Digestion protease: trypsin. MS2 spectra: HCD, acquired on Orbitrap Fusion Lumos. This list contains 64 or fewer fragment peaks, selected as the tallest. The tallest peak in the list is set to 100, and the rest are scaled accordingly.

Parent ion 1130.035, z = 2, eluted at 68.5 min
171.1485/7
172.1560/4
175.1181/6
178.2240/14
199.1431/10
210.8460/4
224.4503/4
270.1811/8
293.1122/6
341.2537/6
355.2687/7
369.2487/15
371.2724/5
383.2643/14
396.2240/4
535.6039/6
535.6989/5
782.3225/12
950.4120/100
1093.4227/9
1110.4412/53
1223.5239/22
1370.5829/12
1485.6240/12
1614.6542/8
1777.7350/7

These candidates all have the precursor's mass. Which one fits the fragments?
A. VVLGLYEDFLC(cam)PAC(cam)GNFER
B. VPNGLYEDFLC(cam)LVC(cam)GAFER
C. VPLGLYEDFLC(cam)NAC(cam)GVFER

VVLGLYEDFLC(cam)PAC(cam)GNFER, labeled A.

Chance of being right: 99%
Peak identities: 950.4120 = y8, 1110.4412 = y9, 1223.5239 = y10, 369.2487 = b4, 383.2643 = int VLGL, 1485.6240 = y12, 1370.5829 = y11, 782.3225 = y6, 199.1431 = b2, 1093.4227 = y9-17, 1614.6542 = y13, 270.1811 = int VLG, 171.1485 = a2, 1777.7350 = y14, 341.2537 = a4, 293.1122 = int YE, 175.1181 = y1